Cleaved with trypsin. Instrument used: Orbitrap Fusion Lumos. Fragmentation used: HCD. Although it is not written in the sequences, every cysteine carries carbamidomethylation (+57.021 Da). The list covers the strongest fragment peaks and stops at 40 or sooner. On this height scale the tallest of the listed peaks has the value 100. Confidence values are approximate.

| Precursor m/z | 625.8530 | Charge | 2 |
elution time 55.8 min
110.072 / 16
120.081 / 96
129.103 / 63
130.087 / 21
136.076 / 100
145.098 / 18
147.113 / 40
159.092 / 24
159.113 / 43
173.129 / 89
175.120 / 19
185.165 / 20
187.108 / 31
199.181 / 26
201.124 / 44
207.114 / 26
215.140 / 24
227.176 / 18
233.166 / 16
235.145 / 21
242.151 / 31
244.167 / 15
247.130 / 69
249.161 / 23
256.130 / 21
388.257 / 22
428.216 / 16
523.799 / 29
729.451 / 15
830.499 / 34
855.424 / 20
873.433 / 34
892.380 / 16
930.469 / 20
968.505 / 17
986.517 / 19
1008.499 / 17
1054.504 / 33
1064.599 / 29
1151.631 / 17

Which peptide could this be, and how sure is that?
VSSFTDIILQK 99%

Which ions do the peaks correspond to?
120.081 [imm(F)] | 129.103 [y1-H2O] | 130.087 [y1-NH3] | 147.113 [y1] | 159.113 [a2] | 187.108 [b2] | 256.130 [b3-H2O] | 388.257 [y3] | 523.799 [y9-H2O 2+] | 729.451 [y6] | 830.499 [y7] | 1064.599 [y9] | 1151.631 [y10]

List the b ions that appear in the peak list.
b2.

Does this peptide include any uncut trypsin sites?
It has none.

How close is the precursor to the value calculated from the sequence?
The theoretical m/z is 625.8532, which gives an error of -0.3 ppm.

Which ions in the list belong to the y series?
y1, y3, y6, y7, y9 and y10.